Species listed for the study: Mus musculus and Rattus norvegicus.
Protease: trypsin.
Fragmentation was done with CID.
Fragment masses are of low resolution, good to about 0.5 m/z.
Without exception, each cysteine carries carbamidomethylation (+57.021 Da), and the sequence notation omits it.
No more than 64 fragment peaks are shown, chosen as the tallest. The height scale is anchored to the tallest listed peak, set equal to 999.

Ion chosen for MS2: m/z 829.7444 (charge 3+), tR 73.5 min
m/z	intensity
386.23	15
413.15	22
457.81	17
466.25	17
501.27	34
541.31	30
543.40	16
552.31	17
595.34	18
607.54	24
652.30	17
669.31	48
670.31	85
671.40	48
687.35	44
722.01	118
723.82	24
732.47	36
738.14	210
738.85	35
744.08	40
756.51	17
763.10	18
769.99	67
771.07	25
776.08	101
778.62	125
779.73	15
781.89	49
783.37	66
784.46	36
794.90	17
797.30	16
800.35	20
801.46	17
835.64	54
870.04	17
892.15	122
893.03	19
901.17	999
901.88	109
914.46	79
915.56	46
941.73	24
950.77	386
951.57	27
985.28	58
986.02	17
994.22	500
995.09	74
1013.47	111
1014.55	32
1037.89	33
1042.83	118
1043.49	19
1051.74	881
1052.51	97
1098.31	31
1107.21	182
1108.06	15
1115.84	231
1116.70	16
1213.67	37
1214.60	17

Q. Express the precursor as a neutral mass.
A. The value is 2486.211 Da, the product of (m/z − 1.00728) and 3.

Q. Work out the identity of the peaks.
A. [(413.15, "y(3) +HTR"), (541.31, "y(4) +Q"), (670.31, "y(5) +E"), (783.37, "y(6) +L"), (1013.47, "y(8) +VM"), (1213.67, "y(10) +SI"), (607.54, "y(10)++"), (722.01, "y(12)++ +TQ"), (835.64, "y(14)++ +NL"), (901.17, "y(15)++ +M"), (950.77, "y(16)++ +V"), (994.22, "y(17)++ +S"), (1051.74, "y(18)++ +D"), (1115.84, "y(19)++ +Q"), (781.89, "y(20)+++ +L"), (501.27, "b(5)"), (687.35, "b(7) +SV"), (1037.89, "b(19)++"), (892.15, "y(15)-H2O++"), (669.31, "b(7)-H2O"), (738.14, "b(14)++ or y(19)-H2O+++"), (776.08, "y(20)-H2O+++ or y(20)-NH3+++"), (778.62, "y(13)++ or b(15)-H2O++"), (1042.83, "y(18)-H2O++ or y(18)-NH3++"), (784.46, "y(6) isotope"), (1014.55, "y(8) isotope"), (1214.60, "y(10) isotope")]

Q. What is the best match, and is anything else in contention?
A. GSLQDSVMNLTQSIVMLEQHTR (almost certain, 99%)

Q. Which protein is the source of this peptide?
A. Vacuolar protein sorting 13D (Vps13d, B1ART2, Mus musculus), residues 926 to 947; it is shared, with other genes numbering 2.

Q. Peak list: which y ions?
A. y3, y4, y5, y6, y8, y10, y12, y14, y15, y16, y17, y18, y19 and y20.

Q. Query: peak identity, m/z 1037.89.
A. Peak m/z 1037.89 -> b(19)++: the first 19 residues (GSLQDSVMNLTQSIVMLEQ), charge 2+.